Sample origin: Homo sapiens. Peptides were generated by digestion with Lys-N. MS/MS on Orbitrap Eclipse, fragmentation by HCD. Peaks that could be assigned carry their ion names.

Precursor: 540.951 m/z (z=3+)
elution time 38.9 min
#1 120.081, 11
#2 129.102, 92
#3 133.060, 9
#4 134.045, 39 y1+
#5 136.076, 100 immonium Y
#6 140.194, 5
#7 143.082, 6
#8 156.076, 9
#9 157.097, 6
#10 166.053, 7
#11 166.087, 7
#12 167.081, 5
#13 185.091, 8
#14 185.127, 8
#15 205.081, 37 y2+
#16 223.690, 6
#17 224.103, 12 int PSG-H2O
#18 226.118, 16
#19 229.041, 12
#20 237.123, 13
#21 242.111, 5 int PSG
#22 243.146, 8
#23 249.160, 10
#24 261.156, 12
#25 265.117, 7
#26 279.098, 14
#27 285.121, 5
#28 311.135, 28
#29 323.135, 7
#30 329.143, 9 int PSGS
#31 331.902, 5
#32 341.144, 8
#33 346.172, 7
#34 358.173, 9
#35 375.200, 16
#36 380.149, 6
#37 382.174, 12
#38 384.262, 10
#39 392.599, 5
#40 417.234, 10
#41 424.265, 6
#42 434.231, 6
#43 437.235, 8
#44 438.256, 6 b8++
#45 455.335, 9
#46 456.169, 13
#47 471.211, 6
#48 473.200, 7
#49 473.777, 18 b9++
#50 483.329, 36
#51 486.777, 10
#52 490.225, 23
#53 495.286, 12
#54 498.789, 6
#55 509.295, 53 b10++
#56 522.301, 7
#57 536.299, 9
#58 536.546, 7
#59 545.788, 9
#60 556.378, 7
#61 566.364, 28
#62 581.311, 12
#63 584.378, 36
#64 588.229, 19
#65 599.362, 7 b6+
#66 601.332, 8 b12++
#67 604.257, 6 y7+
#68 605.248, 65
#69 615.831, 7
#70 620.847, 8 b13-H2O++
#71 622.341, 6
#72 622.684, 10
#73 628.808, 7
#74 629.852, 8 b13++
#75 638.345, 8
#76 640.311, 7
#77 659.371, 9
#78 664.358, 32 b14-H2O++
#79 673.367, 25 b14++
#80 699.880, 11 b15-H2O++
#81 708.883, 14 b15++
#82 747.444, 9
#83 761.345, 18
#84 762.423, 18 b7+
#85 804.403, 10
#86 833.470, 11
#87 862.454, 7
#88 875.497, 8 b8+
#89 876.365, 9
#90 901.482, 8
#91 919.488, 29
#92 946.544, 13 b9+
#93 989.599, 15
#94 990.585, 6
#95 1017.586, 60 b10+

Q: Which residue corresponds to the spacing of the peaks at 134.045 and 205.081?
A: The residue matching the gap of 71.036 is alanine (A), residue mass 71.037.

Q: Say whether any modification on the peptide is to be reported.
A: The answer is no.

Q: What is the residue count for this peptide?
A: Residue count: 17.

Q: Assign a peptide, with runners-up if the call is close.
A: KRSGVAYIAAPSGSAAD - 99%

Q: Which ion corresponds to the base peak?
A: m/z 136.076 is immonium Y: the immonium ion of tyrosine.

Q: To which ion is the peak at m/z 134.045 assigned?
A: The annotation at m/z 134.045 is y1+, which stands for the last residue (D), charge 1+.

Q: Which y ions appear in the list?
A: y1, y2 and y7.

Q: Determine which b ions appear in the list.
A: b6, b7, b8, b9, b10, b12, b13, b14 and b15.